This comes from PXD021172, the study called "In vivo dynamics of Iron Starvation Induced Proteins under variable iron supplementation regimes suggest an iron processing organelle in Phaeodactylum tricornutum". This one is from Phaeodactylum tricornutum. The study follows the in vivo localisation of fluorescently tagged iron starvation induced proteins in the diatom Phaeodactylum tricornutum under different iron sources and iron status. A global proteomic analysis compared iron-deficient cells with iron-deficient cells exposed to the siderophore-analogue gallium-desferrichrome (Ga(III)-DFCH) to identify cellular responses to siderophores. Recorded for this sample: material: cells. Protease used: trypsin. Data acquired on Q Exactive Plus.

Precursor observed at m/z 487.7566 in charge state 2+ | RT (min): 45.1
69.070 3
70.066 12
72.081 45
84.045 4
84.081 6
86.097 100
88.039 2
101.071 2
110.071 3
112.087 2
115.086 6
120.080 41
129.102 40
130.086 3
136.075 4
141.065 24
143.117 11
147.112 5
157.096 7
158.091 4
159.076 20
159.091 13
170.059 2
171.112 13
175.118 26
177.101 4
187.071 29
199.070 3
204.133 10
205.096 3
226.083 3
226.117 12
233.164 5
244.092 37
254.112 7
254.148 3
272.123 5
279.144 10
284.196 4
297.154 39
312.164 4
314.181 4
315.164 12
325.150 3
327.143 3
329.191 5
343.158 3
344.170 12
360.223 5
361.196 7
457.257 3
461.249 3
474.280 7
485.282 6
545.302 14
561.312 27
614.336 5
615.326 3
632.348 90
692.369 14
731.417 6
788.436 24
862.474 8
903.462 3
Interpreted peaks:
mz,ion
175.12,y1
361.20,y2
474.28,y3
561.31,y4
632.35,y5
731.42,y6
788.44,y7
903.46,y8
187.07,b2
244.09,b3
343.16,b4
158.09,y1-NH3
344.17,y2-NH3
457.26,y3-NH3
614.34,y5-H2O
615.33,y5-NH3
226.08,b3-H2O
325.15,b4-H2O
159.08,a2
315.16,a4
129.10,internal GV-CO
143.12,internal VA-CO
157.10,internal GV
171.11,internal VA
272.12,internal DGV
72.08,V immonium
86.10,L/I immonium
88.04,D immonium
112.09,R-NH3 immonium
159.09,W immonium
Shortlist:
1) ADGVASLWR | 99%
Modifications: none | Formula: C43H67N13O13 | Calculated monoisotopic mass: 973.4981 Da | Matched intensity: 67% | Protein match: Uncharacterized protein (PHATRDRAFT_49764, B7GBT9) | Position in protein: 242-250 | Organism: Phaeodactylum tricornutum | Order taken from the database: none